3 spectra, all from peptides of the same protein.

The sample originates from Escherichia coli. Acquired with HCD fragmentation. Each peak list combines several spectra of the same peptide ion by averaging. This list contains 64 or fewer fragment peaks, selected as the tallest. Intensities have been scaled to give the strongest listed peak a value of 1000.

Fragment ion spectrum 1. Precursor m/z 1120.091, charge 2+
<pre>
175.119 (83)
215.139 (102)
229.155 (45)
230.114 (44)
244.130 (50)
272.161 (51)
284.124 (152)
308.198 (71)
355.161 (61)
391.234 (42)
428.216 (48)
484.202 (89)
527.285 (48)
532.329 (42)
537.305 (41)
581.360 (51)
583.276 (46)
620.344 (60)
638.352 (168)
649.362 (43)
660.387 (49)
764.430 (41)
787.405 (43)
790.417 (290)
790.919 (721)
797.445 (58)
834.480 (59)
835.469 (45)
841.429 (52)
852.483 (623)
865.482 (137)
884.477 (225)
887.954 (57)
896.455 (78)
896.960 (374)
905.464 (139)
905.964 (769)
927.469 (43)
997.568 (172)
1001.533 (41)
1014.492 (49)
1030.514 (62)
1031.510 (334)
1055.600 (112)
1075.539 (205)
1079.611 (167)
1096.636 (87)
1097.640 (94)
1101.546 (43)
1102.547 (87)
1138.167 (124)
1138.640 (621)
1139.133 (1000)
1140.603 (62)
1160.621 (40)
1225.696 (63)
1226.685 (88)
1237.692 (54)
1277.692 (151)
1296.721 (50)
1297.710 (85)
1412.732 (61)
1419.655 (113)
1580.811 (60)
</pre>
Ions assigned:
  175.119 y1
  284.124 internal-PAD
  355.161 internal-PADA
  484.202 internal-PADAE
  532.329 y4
  583.276 internal-PADAEV
  660.387 y5
  790.417 b15²⁺
  797.445 y6
  884.477 y7
  896.455 y16-H2O²⁺
  896.960 y16-NH3²⁺
  905.464 y16²⁺
  997.568 y8
  1079.611 y9-NH3
  1096.636 y9
  1097.640 y9 13C
  1225.696 y10
  1226.685 y10 13C
  1296.721 y11
Proposed peptide: STLKETPADAEVISHQLMLR (99%)

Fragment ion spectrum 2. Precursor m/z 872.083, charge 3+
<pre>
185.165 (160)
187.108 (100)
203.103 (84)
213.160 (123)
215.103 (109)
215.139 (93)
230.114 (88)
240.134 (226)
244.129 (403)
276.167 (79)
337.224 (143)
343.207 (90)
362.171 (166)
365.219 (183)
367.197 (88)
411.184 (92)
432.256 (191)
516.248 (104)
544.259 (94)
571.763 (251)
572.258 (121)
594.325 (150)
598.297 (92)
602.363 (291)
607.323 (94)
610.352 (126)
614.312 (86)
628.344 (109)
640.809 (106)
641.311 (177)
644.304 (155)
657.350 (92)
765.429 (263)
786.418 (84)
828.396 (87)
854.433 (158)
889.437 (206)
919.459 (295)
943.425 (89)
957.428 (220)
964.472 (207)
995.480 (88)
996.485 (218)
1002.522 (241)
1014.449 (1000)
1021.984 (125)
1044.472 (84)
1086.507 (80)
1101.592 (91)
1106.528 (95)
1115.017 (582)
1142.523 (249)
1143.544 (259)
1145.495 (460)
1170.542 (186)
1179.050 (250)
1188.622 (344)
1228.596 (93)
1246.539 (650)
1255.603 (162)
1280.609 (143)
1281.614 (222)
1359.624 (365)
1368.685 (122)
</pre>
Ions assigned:
  187.108 internal-SV
  215.139 internal-LT
  240.134 b3-H2O
  276.167 y2
  432.256 y4
  571.763 b11²⁺
  572.258 b6
  602.363 y6
  957.428 y8
  964.472 y17²⁺
  1014.449 b10
  1021.984 y18²⁺
  1086.507 y19²⁺
  1106.528 y20-NH3²⁺
  1115.017 y20²⁺
  1142.523 b11
  1143.544 b11 13C
  1145.495 y10
  1170.542 y21-NH3²⁺
  1179.050 y21²⁺
  1228.596 y22²⁺
  1246.539 y11
  1255.603 b12
  1359.624 y12
  1368.685 b13
Proposed peptide: ASVQGEDGRNQILTMGC[Carbamidomethyl]Y[Dioxidation]GIGVTR (99%)

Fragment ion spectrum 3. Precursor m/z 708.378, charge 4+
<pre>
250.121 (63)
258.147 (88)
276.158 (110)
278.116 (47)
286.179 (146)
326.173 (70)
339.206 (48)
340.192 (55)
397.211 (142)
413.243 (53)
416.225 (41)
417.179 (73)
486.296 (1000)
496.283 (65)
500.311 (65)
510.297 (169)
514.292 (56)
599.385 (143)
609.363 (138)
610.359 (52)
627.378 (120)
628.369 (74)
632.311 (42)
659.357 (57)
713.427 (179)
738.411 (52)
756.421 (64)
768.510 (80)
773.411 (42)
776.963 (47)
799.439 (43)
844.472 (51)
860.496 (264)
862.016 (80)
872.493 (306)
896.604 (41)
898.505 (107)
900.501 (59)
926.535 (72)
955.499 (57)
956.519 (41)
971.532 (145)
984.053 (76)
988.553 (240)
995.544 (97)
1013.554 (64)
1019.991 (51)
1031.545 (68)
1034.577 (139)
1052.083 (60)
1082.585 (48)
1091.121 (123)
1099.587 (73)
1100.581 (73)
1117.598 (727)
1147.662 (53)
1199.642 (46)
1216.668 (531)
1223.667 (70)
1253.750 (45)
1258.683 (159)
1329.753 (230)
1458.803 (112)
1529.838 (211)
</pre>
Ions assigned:
  258.147 y2-H2O
  276.158 y2
  286.179 internal-TIA
  340.192 internal-PIE
  413.243 internal-AELV
  486.296 y4
  599.385 y5
  713.427 y6
  756.421 y13-H2O²⁺
  860.496 y7
  872.493 y15²⁺
  971.532 y8-NH3
  988.553 y8
  1099.587 y9-H2O
  1100.581 y9-NH3
  1117.598 y9
  1199.642 y10-NH3
  1216.668 y10
  1329.753 y11
  1458.803 y12
  1529.838 y13
Proposed peptide: M[Oxidation]TLVDTPNAKTIAELVEQFNLPIEK (95%)

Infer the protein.
Proline--tRNA ligase (proS, P16659).

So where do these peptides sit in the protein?
STLKETPADAEVISHQLMLR (9-28), MTLVDTPNAKTIAELVEQFNLPIEK (252-276), ASVQGEDGRNQILTMGCYGIGVTR (427-450).

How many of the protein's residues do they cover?
That is 69 of 572 residues, so 12%.